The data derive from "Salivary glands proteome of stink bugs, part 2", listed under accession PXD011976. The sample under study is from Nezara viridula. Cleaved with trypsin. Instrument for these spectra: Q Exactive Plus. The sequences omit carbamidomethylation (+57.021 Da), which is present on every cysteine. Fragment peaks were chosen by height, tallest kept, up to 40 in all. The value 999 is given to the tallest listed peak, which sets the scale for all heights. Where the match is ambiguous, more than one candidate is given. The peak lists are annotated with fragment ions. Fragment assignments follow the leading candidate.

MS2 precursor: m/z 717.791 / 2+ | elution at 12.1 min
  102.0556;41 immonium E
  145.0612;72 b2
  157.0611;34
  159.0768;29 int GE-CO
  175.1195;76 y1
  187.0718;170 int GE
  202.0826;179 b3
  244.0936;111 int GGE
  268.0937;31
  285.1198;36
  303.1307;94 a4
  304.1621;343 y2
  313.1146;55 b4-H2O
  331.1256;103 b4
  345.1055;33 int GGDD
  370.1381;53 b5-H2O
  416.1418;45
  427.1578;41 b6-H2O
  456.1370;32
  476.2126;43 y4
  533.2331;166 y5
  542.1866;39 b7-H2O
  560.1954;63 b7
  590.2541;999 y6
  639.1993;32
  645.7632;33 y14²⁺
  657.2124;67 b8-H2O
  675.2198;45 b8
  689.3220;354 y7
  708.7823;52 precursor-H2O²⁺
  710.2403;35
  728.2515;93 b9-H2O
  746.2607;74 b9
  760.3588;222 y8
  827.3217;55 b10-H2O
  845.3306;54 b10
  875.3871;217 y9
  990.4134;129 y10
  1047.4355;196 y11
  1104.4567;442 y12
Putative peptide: SGGEGGDDAVGGGDER, probability 99%
Mods: none
Molecular formula: C53H83N19O28
Calculated mass: 1433.5655 Da
Backbone bonds with an ion: 13 of 15
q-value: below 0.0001
Neutral mass: 1433.567 Da
Stretches of unproven order: S1-G2, G13-D14